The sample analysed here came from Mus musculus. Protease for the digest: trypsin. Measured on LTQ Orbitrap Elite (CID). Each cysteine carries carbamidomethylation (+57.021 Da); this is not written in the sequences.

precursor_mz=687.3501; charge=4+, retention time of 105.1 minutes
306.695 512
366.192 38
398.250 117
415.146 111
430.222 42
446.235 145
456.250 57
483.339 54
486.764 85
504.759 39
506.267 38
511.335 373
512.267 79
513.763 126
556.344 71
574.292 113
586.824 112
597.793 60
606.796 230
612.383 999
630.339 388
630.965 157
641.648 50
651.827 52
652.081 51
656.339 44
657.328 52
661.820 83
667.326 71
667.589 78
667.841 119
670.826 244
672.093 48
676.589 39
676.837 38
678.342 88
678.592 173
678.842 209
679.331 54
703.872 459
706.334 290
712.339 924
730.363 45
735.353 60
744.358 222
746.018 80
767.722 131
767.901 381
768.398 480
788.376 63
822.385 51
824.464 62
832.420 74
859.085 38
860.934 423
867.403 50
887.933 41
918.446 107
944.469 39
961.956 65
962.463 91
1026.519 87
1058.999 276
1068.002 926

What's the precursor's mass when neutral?
2745.371 Da; that is (m/z − 1.00728) times 4.

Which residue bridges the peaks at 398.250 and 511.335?
A residue mass of 113.084, that of leucine or isoleucine (L/I), matches the observed gap of 113.085.

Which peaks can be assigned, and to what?
* 446.235 = y4
* 366.192 = y6++ +RE
* 430.222 = y7++ +Q
* 486.764 = y8++ +I
* 586.824 = y10++ +SL
* 630.339 = y11++ +S
* 703.872 = y12++ +F
* 767.901 = y13++ +Q
* 512.267 = y13+++
* 832.420 = y14++ +E
* 860.934 = y15++ +G
* 574.292 = y15+++
* 918.446 = y16++ +N[+0.9840]
* 961.956 = y17++ +S
* 641.648 = y17+++
* 1068.002 = y19++ +PD
* 712.339 = y19+++
* 746.018 = y20+++ +T
* 398.250 = b3 +RLQ
* 511.335 = b4 +I
* 612.383 = b5 +T
* 306.695 = b5++
* 824.464 = b7 +PD
* 456.250 = b8++ +S
* 1026.519 = b9 +N[+0.9840]
* 513.763 = b9++
* 606.796 = b11++ +GE
* 670.826 = b12++ +Q
* 744.358 = b13++ +F
* 887.933 = b16++ +SSL
* 944.469 = b17++ +I
* 767.722 = b20+++ +QRE
* 1058.999 = y19-H2O++
* 504.759 = b9-H2O++
* 597.793 = b11-H2O++
* 661.820 = b12-H2O++
* 735.353 = b13-H2O++
* 822.385 = b15-H2O++
* 483.339 = a4
* 415.146 = int PDSN[+0.9840]
* 768.398 = y13++ iso1
* 962.463 = y17++ iso1

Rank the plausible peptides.
1) RLQITPDSN[+0.9840]GEQFSSLIQREPSSR (firm)

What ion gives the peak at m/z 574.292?
What appears at m/z 574.292 is y15+++, namely the last 15 residues (GEQFSSLIQREPSSR), charge 3+.

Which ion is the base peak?
m/z 612.383 is b5: the first 5 residues (RLQIT), charge 1+.